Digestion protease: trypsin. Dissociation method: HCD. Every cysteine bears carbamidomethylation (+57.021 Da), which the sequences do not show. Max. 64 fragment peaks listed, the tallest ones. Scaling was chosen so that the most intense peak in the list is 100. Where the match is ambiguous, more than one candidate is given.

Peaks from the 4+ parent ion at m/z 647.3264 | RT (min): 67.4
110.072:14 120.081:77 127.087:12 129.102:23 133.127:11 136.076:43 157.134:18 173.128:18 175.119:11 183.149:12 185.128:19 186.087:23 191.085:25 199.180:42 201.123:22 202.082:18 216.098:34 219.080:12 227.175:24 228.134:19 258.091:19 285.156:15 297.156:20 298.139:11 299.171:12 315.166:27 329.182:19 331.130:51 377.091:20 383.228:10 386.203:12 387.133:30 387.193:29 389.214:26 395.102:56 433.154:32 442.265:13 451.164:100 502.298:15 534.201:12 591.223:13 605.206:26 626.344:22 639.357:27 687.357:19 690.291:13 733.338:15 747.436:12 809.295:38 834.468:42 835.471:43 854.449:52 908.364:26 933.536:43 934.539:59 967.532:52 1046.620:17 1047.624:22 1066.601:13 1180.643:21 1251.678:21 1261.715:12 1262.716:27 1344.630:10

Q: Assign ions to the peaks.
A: 389.21 = y3 +NQK; 502.30 = y4 +L; 639.36 = y5 +H; 854.45 = y7 +SQ; 967.53 = y8 +L; 1066.60 = y9 +V; 1180.64 = y10 +N; 1251.68 = y11 +A; 626.34 = y11²⁺; 219.08 = b2 +M[Oxidation]A; 605.21 = b5 +PCE; 809.30 = b7 +FG; 908.36 = b8 +V; 129.10 = y1-H2O; 191.09 = a2; 285.16 = internal ANV; 297.16 = internal LNS-H2O; 299.17 = internal LAN; 315.17 = internal LNS; 329.18 = internal LSQ; 386.20 = internal NSLA; 387.13 = internal PCE; 534.20 = internal PCEF; 591.22 = internal PCEFG; 690.29 = internal PCEFGV; 110.07 = immonium H; 120.08 = immonium F

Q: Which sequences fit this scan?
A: M[Oxidation]APCEFGVLNSLANVLSQHLNQK
Confidence: 99%

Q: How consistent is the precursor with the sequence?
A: We calculate m/z 647.3255, so the error is +1.3 ppm.